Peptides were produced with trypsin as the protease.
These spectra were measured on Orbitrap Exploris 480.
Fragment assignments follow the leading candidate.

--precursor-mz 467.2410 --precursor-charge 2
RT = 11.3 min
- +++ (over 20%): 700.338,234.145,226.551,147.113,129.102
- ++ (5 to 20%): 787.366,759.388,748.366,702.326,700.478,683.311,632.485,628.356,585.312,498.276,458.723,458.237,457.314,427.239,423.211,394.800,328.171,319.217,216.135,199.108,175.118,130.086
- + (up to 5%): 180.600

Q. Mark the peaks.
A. {"147.113": "y1 +K", "234.145": "y2 +S", "328.171": "b3 +RGN", "427.239": "b4 +V", "498.276": "b5 +A", "585.312": "b6 +S", "700.338": "b7 +D", "787.366": "b8 +S", "129.102": "y1-H2O", "130.086": "y1-NH3", "216.135": "y2-H2O", "683.311": "b7-NH3", "458.237": "prec-H2O^2", "458.723": "prec-NH3^2"}

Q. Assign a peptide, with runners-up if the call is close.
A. RGNVASDSK
Confidence in the match: 0.99
Other contenders: none close

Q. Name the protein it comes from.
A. Elongation factor 1-alpha (tef1, Q5EG88), residues 305 to 313 (other genes whose proteins hold it: 2).

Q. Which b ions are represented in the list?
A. b3, b4, b5, b6, b7 and b8.